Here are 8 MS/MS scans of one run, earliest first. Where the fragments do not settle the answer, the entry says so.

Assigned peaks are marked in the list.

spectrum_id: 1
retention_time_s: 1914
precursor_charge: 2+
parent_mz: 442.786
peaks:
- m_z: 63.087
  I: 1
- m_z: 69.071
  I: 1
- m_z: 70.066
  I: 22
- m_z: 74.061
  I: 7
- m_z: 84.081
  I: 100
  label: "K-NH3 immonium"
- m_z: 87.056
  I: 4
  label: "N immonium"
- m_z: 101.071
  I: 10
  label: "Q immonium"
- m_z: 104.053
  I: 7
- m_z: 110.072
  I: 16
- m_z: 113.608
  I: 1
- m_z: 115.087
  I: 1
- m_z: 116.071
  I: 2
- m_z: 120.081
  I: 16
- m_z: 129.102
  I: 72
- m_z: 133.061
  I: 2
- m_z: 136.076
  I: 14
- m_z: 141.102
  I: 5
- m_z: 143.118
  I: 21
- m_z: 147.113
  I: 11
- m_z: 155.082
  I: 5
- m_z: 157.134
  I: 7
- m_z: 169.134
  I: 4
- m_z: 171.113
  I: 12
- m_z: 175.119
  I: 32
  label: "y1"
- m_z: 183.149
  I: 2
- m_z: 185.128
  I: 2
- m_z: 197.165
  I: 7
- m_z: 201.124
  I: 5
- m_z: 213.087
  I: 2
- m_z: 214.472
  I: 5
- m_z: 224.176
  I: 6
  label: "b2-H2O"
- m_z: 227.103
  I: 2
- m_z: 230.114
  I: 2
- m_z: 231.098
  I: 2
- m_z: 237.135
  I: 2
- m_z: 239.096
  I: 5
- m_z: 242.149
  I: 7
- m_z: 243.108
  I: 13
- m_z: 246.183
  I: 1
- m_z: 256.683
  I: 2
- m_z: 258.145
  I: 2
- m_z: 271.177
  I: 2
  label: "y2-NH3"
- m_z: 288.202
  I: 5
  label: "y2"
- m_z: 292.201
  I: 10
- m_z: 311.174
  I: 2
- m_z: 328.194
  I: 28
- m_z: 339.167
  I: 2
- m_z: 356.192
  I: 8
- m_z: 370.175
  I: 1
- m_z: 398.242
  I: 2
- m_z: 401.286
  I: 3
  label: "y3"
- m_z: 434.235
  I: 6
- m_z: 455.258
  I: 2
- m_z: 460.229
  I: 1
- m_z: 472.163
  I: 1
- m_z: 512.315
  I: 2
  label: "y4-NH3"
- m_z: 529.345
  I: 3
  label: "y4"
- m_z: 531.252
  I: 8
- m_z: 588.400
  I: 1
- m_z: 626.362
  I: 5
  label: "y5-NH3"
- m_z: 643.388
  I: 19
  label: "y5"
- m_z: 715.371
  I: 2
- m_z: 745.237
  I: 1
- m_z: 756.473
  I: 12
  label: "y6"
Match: KLNQLLR
Match confidence: almost certain
Explained intensity: 36%
Residues whose order the peaks leave open: none

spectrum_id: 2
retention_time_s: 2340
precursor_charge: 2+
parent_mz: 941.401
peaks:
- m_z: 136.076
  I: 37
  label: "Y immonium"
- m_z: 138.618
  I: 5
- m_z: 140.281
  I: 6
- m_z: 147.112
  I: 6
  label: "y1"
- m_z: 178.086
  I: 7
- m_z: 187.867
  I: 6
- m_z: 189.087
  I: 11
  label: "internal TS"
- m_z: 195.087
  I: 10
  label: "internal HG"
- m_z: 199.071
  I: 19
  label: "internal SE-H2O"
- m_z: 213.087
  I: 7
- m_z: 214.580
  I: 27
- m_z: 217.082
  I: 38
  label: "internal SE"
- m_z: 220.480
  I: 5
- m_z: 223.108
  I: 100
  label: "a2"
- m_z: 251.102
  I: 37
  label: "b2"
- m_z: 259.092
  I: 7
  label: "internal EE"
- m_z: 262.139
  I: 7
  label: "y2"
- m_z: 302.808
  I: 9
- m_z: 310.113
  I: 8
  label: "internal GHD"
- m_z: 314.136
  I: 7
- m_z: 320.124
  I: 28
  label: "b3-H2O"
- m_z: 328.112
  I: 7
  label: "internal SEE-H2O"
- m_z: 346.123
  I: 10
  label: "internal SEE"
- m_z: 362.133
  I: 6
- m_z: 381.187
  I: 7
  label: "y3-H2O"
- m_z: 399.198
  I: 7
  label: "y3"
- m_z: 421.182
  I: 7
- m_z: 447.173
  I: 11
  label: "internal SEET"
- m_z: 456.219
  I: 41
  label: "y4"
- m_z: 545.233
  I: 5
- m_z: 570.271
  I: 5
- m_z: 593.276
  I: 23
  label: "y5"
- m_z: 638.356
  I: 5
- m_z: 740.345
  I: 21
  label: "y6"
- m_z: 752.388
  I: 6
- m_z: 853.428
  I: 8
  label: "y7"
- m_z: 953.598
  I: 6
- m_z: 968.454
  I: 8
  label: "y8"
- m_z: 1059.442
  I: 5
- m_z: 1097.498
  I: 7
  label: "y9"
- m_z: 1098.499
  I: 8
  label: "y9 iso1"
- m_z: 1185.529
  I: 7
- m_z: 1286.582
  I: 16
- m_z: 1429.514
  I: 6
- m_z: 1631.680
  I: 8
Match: SYSEETSEDIFHGHDK as its M+1 isotope
Match confidence: almost certain
Explained intensity: 75%
Taxon: Saccharomyces cerevisiae
Residues whose order the peaks leave open: S1-Y2, S3-S7

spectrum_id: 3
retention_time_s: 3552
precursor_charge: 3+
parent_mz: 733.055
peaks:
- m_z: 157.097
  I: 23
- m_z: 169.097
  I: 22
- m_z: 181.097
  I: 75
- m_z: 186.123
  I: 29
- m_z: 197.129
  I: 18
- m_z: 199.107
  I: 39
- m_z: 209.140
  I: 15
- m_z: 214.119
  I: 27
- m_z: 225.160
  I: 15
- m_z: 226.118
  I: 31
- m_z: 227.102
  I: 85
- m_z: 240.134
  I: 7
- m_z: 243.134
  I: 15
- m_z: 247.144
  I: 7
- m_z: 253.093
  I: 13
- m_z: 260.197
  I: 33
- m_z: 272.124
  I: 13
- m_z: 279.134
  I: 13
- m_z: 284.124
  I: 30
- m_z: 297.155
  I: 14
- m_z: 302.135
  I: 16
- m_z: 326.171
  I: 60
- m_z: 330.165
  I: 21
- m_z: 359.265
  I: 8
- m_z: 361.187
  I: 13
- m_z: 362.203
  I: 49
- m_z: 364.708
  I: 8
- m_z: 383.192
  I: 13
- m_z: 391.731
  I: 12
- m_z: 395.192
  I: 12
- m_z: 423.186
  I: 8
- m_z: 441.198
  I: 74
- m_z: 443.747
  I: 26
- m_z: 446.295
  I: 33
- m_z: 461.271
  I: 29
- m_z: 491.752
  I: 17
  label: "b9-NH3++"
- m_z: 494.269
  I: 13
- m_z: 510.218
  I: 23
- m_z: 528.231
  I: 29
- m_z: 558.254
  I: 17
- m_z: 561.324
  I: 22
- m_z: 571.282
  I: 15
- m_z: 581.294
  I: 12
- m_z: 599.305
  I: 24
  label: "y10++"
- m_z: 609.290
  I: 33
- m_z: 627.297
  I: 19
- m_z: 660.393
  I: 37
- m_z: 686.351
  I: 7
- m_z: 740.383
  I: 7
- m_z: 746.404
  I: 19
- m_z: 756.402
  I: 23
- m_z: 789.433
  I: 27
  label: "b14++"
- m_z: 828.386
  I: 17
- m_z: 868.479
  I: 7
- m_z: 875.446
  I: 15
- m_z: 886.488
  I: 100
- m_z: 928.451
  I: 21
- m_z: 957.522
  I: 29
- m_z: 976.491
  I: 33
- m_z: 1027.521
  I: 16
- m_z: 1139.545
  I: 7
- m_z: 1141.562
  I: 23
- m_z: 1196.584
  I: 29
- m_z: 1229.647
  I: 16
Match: YSVISFSSKTLNIHELSDR as its M+1 isotope
Match confidence: less likely
Competing matches: AVSHFRPSWLPPKDFKER, less likely

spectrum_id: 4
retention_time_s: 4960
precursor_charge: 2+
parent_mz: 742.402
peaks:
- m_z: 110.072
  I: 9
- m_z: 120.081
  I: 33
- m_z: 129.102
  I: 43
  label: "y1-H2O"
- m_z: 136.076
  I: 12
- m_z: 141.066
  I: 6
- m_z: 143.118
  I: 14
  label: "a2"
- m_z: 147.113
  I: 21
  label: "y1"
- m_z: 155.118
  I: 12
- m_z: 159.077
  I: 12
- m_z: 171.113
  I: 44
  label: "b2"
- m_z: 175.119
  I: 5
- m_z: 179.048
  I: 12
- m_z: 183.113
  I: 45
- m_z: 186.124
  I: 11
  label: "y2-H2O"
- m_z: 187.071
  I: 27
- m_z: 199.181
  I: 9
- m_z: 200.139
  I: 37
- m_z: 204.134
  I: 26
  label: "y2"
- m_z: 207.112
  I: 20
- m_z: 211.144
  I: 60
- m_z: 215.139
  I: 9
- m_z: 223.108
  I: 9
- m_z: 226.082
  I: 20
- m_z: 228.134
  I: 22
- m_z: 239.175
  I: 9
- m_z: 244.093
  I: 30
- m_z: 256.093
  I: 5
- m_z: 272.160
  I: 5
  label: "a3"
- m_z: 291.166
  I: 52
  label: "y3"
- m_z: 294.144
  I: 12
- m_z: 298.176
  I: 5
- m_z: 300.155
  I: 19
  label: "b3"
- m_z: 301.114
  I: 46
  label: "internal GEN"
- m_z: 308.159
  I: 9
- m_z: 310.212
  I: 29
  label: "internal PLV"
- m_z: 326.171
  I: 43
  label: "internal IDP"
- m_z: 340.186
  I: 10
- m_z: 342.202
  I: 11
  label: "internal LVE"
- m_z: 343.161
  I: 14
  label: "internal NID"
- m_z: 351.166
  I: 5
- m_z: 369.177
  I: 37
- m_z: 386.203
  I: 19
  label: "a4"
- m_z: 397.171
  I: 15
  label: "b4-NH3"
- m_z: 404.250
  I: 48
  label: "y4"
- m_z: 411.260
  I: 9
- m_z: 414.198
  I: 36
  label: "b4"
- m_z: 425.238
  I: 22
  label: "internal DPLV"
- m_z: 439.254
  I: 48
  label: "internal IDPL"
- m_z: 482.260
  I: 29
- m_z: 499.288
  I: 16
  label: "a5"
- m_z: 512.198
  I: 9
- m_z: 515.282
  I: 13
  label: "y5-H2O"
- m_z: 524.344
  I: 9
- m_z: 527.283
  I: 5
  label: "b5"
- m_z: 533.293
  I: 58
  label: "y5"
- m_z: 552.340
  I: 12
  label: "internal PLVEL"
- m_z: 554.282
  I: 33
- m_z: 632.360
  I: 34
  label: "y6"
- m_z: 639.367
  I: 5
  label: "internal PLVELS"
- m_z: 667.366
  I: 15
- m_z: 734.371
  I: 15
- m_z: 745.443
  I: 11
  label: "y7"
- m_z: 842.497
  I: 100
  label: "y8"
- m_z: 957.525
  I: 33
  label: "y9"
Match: IGENIDPLVELSGK
Match confidence: almost certain
Explained intensity: 59%
Taxon: Saccharomyces cerevisiae
Residues whose order the peaks leave open: I1-G2

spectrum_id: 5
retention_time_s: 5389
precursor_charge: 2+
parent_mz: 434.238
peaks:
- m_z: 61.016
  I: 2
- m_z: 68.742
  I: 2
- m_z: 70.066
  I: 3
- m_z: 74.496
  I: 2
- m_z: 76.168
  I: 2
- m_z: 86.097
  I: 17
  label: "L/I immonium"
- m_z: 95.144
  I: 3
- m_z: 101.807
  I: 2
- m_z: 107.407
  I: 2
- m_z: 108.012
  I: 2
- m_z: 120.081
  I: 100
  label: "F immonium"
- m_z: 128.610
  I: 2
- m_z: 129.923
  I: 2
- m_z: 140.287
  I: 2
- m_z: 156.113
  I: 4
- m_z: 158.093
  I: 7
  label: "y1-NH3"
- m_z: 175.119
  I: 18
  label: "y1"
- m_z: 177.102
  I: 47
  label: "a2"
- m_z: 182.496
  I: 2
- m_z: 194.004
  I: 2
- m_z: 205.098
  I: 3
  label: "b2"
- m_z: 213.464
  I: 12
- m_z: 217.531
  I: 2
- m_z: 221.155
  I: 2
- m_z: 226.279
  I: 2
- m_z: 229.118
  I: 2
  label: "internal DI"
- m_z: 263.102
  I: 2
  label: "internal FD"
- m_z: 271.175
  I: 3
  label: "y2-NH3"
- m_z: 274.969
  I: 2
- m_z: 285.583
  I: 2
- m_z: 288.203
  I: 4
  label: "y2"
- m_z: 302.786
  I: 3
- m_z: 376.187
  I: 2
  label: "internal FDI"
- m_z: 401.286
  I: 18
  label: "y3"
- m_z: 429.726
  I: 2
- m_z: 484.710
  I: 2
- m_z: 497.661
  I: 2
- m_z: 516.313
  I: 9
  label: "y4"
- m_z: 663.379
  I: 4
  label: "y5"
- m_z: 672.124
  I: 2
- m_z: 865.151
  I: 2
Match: GFFDILR
Match confidence: almost certain
Explained intensity: 78%
Residues whose order the peaks leave open: G1-F2

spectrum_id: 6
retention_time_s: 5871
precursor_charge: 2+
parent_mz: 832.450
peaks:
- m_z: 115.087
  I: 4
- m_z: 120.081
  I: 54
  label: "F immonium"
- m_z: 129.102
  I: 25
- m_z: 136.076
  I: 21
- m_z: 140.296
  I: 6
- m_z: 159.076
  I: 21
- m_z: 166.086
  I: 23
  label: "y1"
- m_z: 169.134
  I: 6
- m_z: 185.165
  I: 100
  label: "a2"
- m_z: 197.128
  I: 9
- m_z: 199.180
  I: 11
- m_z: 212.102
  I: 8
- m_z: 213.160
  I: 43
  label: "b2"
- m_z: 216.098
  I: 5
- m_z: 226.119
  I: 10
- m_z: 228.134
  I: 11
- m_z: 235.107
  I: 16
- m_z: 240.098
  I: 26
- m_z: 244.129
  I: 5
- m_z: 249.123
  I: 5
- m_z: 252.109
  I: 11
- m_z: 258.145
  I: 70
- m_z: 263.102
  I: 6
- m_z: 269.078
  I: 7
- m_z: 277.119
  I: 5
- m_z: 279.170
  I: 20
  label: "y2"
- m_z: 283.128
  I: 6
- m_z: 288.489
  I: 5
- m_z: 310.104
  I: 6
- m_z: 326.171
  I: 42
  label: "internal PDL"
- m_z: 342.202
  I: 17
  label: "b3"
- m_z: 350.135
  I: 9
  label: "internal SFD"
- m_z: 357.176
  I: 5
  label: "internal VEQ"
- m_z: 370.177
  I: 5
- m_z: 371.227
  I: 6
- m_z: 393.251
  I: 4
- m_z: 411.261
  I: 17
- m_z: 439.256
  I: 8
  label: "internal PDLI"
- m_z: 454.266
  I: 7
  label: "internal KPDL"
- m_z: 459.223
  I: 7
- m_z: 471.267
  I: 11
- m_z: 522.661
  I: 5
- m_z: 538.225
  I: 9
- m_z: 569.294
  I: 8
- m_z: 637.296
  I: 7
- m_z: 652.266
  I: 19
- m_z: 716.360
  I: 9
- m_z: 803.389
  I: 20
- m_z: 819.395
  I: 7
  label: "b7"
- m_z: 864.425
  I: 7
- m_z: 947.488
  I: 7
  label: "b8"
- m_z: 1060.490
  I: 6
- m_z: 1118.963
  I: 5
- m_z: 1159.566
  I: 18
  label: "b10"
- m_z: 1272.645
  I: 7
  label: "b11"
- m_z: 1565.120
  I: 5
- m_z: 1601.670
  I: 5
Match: IVEQSFDKPDLILF
Match confidence: almost certain
Explained intensity: 44%
Taxon: Saccharomyces cerevisiae
Residues whose order the peaks leave open: I1-V2, Q4-D7, P9-D10

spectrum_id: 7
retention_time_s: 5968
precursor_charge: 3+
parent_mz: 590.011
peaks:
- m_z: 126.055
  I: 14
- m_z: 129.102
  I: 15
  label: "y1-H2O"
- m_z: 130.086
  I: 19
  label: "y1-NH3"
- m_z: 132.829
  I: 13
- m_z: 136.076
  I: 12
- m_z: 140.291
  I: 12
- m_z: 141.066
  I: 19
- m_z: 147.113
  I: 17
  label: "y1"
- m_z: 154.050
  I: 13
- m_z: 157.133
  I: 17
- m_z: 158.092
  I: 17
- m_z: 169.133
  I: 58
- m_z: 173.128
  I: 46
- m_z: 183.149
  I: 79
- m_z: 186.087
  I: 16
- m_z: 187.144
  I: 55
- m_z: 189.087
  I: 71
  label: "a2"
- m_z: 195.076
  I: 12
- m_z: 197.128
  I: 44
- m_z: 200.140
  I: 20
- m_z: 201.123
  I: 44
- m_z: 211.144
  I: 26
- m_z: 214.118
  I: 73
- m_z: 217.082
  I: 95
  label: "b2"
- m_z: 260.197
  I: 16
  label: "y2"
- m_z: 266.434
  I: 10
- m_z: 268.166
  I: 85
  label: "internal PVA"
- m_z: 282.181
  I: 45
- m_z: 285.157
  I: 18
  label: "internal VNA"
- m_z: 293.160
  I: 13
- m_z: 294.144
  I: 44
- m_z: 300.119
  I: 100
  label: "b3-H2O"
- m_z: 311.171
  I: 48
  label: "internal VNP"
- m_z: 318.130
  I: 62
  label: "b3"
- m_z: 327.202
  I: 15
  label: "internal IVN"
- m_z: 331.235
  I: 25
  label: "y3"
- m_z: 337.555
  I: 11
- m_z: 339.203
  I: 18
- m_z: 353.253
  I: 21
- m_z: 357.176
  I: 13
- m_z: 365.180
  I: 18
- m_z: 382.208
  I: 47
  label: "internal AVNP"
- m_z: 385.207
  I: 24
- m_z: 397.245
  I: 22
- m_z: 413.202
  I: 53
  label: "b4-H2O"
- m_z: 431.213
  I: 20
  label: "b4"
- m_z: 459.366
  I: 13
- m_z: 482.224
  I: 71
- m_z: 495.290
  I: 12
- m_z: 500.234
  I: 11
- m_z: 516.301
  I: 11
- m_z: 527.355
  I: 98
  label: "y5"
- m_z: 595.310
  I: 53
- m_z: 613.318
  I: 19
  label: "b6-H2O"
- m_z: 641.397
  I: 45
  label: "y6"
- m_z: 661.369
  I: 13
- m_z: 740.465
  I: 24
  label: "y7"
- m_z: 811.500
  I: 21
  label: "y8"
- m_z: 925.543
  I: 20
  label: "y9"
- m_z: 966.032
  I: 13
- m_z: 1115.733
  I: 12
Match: SETLISIVNAVNPVAIK
Match confidence: almost certain
Explained intensity: 47%
Taxon: Saccharomyces cerevisiae
Residues whose order the peaks leave open: S1-E2, I5-V8, P13-V14

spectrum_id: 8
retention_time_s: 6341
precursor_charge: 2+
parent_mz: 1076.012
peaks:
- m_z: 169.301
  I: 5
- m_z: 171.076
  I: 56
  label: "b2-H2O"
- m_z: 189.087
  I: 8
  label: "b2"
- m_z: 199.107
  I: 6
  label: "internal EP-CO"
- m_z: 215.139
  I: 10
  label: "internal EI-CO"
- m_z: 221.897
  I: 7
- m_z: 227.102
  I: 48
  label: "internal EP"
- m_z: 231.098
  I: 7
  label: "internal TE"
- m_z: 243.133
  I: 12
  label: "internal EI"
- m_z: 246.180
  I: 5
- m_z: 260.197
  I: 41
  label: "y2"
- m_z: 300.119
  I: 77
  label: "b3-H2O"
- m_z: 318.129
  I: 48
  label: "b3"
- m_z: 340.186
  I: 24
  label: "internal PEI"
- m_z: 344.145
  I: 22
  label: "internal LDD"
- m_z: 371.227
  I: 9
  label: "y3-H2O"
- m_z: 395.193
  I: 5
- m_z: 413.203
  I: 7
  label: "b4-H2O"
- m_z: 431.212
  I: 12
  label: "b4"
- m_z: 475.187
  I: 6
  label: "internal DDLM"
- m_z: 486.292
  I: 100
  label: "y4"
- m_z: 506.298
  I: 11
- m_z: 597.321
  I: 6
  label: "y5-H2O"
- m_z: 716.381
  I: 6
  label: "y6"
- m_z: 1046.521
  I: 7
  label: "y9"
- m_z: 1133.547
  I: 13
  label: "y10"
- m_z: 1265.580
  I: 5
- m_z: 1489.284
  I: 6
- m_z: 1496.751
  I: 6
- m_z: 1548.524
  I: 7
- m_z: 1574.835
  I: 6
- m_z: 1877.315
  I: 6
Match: STEILDDLMSGSWTEPEIK
Match confidence: highly likely
Explained intensity: 88%
Taxon: Saccharomyces cerevisiae
Residues whose order the peaks leave open: S1-T2, L5-M9, G11-W13, T14-E15, P16-E17, I18-K19

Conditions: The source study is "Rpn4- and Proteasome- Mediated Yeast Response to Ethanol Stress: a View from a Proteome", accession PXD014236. Sample organism: Saccharomyces cerevisiae. Baker's yeast strains (wild type, RPN4 deletion, and reduced-proteasome PRE1 promoter mutant) were exposed briefly to ethanol. The proteomes were compared to see how the ubiquitin-proteasome system and Rpn4 shape the ethanol stress response. Proteolysis was carried out with trypsin. The instrument was Q Exactive HF.